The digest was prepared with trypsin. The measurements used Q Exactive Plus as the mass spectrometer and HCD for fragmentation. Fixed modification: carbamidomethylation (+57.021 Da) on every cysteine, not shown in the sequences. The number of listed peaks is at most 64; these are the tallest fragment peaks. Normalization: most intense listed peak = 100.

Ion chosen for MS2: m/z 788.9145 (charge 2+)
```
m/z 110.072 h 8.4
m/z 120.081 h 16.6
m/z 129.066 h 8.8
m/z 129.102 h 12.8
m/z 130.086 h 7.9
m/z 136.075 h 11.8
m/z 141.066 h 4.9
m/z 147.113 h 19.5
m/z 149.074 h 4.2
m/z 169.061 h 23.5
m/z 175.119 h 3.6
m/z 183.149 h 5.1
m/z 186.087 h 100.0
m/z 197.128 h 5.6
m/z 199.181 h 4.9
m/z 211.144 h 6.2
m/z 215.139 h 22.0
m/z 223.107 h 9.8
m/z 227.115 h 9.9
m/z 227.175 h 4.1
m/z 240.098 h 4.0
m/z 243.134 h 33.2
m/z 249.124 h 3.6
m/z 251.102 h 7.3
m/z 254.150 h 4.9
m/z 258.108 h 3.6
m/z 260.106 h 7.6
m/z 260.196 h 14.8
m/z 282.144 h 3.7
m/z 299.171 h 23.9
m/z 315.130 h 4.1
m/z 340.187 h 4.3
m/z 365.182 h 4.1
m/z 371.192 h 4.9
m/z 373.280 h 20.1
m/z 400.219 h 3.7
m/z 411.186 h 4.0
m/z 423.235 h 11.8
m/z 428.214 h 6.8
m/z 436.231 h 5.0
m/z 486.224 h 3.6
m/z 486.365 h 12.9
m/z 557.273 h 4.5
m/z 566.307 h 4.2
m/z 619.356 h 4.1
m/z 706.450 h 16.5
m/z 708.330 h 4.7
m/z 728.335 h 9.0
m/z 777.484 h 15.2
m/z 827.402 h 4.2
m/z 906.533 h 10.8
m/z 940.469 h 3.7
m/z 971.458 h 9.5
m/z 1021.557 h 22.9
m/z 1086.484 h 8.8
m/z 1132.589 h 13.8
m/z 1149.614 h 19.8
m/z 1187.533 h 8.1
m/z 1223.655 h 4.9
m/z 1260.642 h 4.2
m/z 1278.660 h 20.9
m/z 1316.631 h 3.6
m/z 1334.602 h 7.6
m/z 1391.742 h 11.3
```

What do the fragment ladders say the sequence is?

Precursor at m/z 788.9145 and 2+, hence neutral mass 1575.814 Da.

Here is the y series, read from the C-terminus and starting from water plus a proton (19.018):
y1 147.113: +128.095 = K
y2 260.196: +113.083 = L/I
y3 373.280: +113.084 = L/I
y4 486.365: +113.085 = L/I
y6 706.450: +220.085 = a gap consistent with G + Y
y7 777.484: +71.034 = A
y8 906.533: +129.049 = E
y9 1021.557: +115.024 = D
y10 1149.614: +128.057 = Q
y11 1278.660: +129.046 = E
y12 1391.742: +113.082 = L/I
From the last y ion up to MH+: 185.08 = a gap consistent with A + N, or G + Q

b ions read from the N-terminal end; the starting point is a proton (1.007):
b2 186.087: +185.080 = a gap consistent with A + N, or G + Q
b3 299.171: +113.084 = L/I
b4 428.214: +129.043 = E

Putting the steps together: <gap 185.080>LEQDEA<gap 220.085>LLLK. This is not a full sequence. L = Leu or Ile.

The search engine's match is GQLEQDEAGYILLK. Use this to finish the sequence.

- GQ: calculated 185.080, observed 185.080
- GY: calculated 220.085, observed 220.085
Whole peptide: calculated 1575.814 Da, measured 1575.814.

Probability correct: 99%
Peak annotations:
mz,ion
129.07,int(AG)
129.10,y1-H2O
130.09,y1-NH3
136.08,imm Y
147.11,y1
169.06,b2-NH3
186.09,b2
199.18,int(IL-CO)
215.14,int(LE-CO)
227.18,int(IL)
240.10,int(EQ-H2O)
243.13,int(LE)
258.11,int(EQ)
260.20,y2
282.14,b3-NH3
299.17,b3
371.19,int(QLE)
373.28,y3
400.22,a4
411.19,b4-NH3
428.21,b4
486.37,y4
566.31,y10-H2O²⁺
706.45,y6
777.48,y7
906.53,y8
1021.56,y9
1132.59,y10-NH3
1149.61,y10
1260.64,y11-H2O
1278.66,y11
1391.74,y12